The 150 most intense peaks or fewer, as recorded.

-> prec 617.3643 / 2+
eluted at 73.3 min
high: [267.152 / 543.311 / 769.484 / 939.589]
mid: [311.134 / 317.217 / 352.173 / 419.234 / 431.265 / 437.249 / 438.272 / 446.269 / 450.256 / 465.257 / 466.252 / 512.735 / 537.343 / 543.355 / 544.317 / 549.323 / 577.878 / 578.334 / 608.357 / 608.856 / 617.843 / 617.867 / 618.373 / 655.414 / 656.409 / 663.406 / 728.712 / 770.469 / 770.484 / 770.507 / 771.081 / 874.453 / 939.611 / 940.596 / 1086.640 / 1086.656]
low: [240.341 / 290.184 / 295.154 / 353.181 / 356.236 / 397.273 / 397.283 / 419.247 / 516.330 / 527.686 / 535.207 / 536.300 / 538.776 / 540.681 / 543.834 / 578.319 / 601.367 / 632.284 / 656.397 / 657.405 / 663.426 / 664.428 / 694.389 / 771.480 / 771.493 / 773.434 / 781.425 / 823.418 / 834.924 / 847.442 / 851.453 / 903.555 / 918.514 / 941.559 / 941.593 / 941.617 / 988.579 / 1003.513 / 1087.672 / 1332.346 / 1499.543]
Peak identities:
446.269,y4
543.311,y5
656.397,y6
939.589,y9
1086.656,y10
543.834,y10 2+
578.334,b5
770.469,b7-H2O
267.152,a2
608.357,parent-H2O 2+
397.283,LIGI internal
431.265,FLIG internal
544.317,y5 isotope
608.856,parent-H2O 2+ isotope
940.596,y9 isotope
941.593,y9 2nd isotope
Peptide: FFLIGIPGLEK
Estimated probability: 0.95
Other candidates: none
Chemical formula: C62H96N12O14
Calculated monoisotopic mass: 1232.7169 Da
Error: -2.3 ppm
Intensity explained: 37%
Bond coverage: 5 of 10
Protein match: Olfactory receptor family 51 subfamily A member 3 (OR51A3, A0AAA9TBV2)
Location: 14-24
Measured neutral mass: 1232.714 Da
Stretches of unproven order: L3-G5, G8-K11

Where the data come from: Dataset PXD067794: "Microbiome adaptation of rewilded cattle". Sampled organism(s): Bos taurus. Sample details: material: feces; setting: rewilded free-ranging herd, forest and coastal foraging; extract: microbial cell protein, in-gel tryptic digest. The enzyme used for digestion was trypsin. Which instrument? timsTOF Pro.